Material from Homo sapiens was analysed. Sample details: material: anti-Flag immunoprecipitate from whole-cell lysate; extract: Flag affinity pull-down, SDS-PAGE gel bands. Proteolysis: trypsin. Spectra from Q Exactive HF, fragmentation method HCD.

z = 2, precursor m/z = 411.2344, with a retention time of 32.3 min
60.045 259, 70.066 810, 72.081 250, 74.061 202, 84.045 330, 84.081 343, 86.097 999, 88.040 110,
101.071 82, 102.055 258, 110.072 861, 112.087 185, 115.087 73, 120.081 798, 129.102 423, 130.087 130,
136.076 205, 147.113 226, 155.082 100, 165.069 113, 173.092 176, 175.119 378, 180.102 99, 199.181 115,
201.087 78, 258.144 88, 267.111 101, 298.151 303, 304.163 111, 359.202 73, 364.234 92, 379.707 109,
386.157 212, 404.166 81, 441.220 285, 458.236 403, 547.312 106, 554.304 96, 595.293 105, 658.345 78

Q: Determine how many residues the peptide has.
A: 7 residues long.

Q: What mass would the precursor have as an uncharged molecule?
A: In daltons, 820.454, from (m/z − 1.00728) × 2.

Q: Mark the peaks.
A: y1 +R 175.119, y4 +PEG 458.236, y5 +H 595.293, y5^2 298.151, b3 +LIH 364.234, a2 199.181, imm. P 70.066, imm. E-H2O 84.045, imm. L/I 86.097, imm. E 102.055, imm. H 110.072, imm. R-NH3 112.087

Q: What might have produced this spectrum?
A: LIHPEGR, 85%; other, 15%